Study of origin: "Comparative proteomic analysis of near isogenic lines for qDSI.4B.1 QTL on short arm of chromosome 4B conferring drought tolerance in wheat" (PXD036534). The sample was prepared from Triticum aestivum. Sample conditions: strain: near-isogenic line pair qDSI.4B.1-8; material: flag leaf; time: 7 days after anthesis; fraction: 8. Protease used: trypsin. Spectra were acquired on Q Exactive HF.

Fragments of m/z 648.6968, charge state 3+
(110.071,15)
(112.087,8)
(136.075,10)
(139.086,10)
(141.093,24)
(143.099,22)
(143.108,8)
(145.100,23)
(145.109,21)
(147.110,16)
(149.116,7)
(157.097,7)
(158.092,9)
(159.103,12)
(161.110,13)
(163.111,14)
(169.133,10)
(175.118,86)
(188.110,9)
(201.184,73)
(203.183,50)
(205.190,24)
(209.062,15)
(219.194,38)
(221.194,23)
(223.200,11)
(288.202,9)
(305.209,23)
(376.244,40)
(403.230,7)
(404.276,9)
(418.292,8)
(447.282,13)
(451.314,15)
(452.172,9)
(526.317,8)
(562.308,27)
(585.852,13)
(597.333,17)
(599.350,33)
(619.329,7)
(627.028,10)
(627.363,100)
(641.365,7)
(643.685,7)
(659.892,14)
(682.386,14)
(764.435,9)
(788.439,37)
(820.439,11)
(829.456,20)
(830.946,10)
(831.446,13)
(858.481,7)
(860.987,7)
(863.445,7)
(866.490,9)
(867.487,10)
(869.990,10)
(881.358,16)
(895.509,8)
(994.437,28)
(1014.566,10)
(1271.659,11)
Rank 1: (itraq8)-AADGK(itraq8)FM(ox)PVIDR, probability 0.99
Chemical formula: C72[13C]14H142N22[15N]2O24S
Error: -3.8 ppm
Matched intensity: 32%
Bonds covered: 8 of 11
Precursor neutral mass: 1943.069 Da
Peptide ends: one end was not made by the enzyme
Residues the ladder does not order: F6-M7, P8-V9, I10-D11
Identified fragments: y(1) at 175.118; y(3) at 403.230; y(5) at 599.350; b(1) at 376.244; b(2) at 447.282; b(3) at 562.308; b(4) at 619.329; b(5)++ at 526.317; y(1)-NH3 at 158.092; y(6)-CH4SO at 682.386; parent-CH4SO+++ at 627.363; immonium R-NH3 at 112.087; whole tag at 305.209